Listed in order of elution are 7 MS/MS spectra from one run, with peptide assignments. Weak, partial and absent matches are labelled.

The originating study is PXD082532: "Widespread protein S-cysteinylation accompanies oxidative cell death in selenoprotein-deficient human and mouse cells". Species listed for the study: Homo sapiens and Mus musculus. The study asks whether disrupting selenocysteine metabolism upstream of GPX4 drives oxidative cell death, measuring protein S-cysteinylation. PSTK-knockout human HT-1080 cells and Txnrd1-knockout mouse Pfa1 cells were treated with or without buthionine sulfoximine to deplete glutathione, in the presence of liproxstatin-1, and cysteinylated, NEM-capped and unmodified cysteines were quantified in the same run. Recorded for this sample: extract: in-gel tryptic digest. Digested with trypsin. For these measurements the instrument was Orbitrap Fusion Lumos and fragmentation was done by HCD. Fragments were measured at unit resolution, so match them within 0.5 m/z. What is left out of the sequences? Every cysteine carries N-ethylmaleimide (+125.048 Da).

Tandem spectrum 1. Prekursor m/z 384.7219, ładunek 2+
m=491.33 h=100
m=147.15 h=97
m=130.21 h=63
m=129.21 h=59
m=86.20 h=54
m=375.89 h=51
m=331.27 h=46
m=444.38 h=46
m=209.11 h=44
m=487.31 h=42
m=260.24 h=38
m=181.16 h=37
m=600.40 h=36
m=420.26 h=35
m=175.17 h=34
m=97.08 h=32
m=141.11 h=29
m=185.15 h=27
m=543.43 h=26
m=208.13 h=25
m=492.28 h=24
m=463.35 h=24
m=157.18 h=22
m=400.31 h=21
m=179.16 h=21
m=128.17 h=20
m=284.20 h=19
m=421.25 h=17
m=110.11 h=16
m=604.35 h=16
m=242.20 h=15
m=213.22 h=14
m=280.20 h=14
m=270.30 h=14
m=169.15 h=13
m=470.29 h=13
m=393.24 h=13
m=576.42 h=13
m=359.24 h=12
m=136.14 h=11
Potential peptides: no reliable match

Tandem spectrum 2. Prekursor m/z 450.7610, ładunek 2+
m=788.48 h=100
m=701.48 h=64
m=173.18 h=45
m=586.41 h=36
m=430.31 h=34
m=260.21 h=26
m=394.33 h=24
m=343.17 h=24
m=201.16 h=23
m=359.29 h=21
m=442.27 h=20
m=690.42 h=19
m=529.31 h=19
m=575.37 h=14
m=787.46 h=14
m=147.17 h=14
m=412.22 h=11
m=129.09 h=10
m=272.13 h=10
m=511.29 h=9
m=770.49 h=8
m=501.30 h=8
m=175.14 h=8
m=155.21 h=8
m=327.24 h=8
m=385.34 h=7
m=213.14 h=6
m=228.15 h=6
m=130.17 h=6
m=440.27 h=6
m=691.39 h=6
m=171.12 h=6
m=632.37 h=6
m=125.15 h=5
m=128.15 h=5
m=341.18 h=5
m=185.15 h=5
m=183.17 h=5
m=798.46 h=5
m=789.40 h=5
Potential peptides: none found

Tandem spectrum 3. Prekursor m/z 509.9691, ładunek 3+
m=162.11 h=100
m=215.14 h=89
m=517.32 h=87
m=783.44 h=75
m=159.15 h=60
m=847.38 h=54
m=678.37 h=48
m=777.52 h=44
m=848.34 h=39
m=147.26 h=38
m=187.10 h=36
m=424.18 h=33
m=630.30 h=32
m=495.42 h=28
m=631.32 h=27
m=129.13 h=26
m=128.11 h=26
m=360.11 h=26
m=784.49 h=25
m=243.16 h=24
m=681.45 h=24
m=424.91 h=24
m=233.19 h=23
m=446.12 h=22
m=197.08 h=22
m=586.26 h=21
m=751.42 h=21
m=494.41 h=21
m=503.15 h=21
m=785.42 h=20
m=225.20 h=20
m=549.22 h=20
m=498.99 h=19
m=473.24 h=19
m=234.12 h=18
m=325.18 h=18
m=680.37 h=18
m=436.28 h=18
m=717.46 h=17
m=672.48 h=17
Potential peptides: unidentified

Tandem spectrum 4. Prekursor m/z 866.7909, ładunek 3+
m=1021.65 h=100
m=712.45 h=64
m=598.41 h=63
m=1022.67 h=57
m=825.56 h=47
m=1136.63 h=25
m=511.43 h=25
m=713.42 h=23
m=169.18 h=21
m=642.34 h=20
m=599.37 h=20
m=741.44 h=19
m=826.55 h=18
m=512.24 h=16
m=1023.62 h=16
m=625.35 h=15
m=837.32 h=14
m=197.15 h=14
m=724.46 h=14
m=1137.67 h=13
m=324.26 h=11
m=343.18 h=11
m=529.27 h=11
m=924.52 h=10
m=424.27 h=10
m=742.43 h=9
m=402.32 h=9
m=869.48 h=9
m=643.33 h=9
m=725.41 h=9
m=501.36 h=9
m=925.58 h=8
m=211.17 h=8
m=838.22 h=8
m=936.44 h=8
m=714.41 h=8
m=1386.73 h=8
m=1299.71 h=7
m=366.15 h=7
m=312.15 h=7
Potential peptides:
* FGNPLLVQDVESYDPVLNPVLNR	99%
Modifications: none
Chemical formula: C118H184N30O36
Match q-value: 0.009
Fragment ions: 402.32 y(3)+; 501.36 y(4)+; 511.43 y(9)++; 529.27 b(5)+; 598.41 y(5)+; 599.37 y(5)+ 13C; 625.35 b(6)-NH3+; 642.34 b(6)+; 643.33 b(6)+ 13C; 712.45 y(6)+; 713.42 y(6)+ 13C; 724.46 b(7)-NH3+; 741.44 b(7)+; 742.43 b(7)+ 13C; 825.56 y(7)+; 826.55 y(7)+ 13C; 869.48 b(8)+; 924.52 y(8)+; 1021.65 y(9)+; 1022.67 y(9)+ 13C; 1136.63 y(10)+; 1137.67 y(10)+ 13C; 1386.73 y(12)+

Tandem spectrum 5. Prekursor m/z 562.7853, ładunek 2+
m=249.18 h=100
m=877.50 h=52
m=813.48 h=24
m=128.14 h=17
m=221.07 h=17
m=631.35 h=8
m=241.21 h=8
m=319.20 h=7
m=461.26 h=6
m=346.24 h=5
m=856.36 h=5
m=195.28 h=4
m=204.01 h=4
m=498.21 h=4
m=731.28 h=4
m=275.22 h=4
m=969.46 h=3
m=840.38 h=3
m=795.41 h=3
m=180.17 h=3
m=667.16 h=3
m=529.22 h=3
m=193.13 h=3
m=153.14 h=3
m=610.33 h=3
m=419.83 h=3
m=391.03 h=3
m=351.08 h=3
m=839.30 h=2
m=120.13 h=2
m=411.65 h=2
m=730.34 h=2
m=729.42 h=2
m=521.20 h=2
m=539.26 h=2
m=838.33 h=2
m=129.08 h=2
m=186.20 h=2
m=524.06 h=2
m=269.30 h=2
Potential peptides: unassigned

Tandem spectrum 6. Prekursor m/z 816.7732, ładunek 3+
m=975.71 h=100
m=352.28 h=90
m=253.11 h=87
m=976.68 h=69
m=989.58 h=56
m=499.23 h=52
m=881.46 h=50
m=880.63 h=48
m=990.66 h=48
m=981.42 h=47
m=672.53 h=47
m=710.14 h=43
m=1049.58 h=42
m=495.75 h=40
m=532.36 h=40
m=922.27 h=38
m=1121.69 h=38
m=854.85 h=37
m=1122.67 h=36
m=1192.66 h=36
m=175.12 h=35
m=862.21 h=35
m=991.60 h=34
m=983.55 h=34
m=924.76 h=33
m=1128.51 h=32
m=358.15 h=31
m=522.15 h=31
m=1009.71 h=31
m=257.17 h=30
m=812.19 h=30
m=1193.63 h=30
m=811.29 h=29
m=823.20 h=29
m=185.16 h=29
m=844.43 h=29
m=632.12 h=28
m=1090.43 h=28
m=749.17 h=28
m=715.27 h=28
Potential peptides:
* DHVFPVNDGFQALQGIIHSILK	99%
Modifications: none
Chemical formula: C113H174N30O31
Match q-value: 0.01
Fragment ions: 253.11 b(2)+; 352.28 b(3)+; 499.23 b(4)+; 823.20 y(7)+; 880.63 y(8)+; 975.71 y(18)++; 981.42 b(9)+; 1090.43 y(20)-NH3++; 1121.69 y(10)+; 1128.51 b(10)+; 1192.66 y(11)+; 1193.63 y(11)+ 13C

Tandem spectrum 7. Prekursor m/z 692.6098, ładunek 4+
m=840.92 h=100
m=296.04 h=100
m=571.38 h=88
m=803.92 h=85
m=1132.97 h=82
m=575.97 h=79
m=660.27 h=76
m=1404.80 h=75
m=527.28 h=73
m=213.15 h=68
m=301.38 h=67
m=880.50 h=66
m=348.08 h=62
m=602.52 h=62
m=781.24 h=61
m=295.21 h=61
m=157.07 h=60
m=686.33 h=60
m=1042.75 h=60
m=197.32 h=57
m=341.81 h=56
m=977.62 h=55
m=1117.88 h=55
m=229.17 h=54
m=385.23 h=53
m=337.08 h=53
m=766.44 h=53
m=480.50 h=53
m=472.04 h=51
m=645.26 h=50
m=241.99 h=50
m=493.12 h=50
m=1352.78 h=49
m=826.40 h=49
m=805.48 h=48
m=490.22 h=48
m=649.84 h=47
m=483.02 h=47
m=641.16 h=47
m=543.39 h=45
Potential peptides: unknown